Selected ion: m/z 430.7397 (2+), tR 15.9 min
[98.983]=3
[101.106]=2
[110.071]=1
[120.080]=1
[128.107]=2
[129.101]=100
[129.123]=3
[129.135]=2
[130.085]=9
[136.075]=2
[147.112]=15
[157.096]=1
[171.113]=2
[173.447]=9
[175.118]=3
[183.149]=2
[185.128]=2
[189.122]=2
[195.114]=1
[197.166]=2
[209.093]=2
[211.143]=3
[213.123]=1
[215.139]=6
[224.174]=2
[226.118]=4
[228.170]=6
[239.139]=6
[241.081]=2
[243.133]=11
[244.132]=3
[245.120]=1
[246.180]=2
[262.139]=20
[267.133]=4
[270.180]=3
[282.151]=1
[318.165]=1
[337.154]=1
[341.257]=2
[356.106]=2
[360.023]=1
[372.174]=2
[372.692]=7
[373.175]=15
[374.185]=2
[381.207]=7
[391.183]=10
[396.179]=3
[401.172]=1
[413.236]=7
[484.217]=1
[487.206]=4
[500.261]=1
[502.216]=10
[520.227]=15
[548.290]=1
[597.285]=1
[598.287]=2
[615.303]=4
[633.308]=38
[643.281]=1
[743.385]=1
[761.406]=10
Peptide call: VKIEEDK
Reliability: high, 99%
Modified residues: none; Chemical formula: C37H65N9O14; Calculated mass: 859.4651 Da; Precursor error: -0.3 ppm; Explained intensity: 76%; Cleavages seen: 6 of 6; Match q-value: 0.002; Taxon: Fusobacterium nucleatum
Assignments:
mz,ion
147.112,y1
262.139,y2
391.183,y3
520.227,y4
633.308,y5
761.406,y6
381.207,y6^2+
228.170,b2
341.257,b3
129.101,y1-H2O
130.085,y1-NH3
244.132,y2-H2O
373.175,y3-H2O
502.216,y4-H2O
615.303,y5-H2O
743.385,y6-H2O
372.692,y6-NH3^2+
211.143,b2-NH3
215.139,internal-IE-CO
243.133,internal-IE
487.206,internal-IEED
101.106,immonium K

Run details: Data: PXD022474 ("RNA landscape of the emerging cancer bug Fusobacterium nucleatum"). Sample origin: Fusobacterium nucleatum subsp. nucleatum ATCC 23726. The peptides result from digestion with trypsin. The instrument in this experiment was Orbitrap Fusion; ions were fragmented by HCD.